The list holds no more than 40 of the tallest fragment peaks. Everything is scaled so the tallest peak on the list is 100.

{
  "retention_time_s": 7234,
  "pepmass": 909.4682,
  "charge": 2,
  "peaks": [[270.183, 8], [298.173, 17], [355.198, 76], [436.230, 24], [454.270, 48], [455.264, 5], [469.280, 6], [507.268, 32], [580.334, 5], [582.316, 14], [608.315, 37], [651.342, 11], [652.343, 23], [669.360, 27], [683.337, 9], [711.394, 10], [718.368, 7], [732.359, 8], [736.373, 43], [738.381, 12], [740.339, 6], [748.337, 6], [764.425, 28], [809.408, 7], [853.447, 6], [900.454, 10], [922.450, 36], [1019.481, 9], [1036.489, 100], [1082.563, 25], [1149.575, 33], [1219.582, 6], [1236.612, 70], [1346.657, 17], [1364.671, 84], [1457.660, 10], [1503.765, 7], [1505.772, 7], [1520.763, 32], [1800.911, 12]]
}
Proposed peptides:
#1 (ac)-AALGVQSINWQTAFNR (prob. 0.99)
Mods: acetylation on the N-terminus
Protein's organism: Homo sapiens
What each peak is: 270.183 a3 | 298.173 b3 | 355.198 b4 | 436.230 y3 | 454.270 b5 | 507.268 y4 | 608.315 y5 | 651.342 b7-H2O | 669.360 b7 | 718.368 y6-H2O | 736.373 y6 | 764.425 b8-H2O | 900.454 p-H2O(2+) | 922.450 y7 | 1019.481 y8-NH3 | 1036.489 y8 | 1082.563 b10 | 1149.575 y9 | 1219.582 y10-NH3 | 1236.612 y10 | 1346.657 y11-H2O | 1364.671 y11 | 1520.763 y13

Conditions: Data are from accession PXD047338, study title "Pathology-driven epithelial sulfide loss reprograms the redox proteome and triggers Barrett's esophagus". Sample organism: Homo sapiens. Protease: trypsin. Instrument: timsTOF Pro 2.